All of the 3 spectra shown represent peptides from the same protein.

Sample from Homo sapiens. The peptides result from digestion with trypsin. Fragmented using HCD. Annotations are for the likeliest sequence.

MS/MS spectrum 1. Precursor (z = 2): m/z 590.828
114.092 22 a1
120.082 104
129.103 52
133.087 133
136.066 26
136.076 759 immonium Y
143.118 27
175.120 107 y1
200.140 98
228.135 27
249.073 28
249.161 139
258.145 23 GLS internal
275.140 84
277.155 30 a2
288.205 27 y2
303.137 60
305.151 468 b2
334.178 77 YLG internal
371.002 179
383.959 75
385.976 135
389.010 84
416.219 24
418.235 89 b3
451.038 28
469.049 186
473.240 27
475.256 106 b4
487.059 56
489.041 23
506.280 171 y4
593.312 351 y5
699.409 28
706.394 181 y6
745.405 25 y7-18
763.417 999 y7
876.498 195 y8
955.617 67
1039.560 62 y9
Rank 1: [Acetyl]-VYLGLSSMLR
Confidence: firm
Next best: none

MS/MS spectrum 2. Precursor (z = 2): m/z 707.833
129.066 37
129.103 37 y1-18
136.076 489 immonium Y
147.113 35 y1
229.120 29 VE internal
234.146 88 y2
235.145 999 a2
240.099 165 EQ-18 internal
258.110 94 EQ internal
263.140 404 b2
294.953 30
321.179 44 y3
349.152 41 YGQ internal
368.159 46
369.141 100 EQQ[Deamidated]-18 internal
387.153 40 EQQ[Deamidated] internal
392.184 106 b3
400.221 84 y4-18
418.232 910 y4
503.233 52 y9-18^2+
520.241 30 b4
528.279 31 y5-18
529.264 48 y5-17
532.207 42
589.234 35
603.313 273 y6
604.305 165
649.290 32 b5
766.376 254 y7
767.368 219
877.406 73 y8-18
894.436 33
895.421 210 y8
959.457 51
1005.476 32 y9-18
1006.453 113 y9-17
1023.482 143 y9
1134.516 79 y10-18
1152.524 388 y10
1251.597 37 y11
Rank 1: YVEQQ[Deamidated]YGQPSSK
Confidence: firm
Next best: none

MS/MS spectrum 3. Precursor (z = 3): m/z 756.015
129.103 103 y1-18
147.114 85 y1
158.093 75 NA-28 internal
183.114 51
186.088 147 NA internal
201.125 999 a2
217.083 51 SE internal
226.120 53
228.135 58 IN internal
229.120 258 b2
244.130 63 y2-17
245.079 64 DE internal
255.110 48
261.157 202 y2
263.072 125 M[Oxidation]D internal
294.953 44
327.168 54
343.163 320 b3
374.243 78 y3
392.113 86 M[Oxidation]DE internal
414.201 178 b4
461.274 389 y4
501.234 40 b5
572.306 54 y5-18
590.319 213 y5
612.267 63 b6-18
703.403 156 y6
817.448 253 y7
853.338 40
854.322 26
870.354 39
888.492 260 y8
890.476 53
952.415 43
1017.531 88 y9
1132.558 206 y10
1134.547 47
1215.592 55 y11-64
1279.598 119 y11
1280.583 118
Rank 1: DINASENGSVM[Oxidation]DEANLESLNK
Confidence: firm
Next best: none

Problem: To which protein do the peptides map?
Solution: Solute carrier organic anion transporter family member 1B1 (SLCO1B1, Q9Y6L6).

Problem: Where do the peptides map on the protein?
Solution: YVEQQYGQPSSK (362-373), VYLGLSSMLR (624-633), DINASENGSVMDEANLESLNK (655-675).

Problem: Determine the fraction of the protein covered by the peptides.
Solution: Covered: 43 of 691 residues = 6%.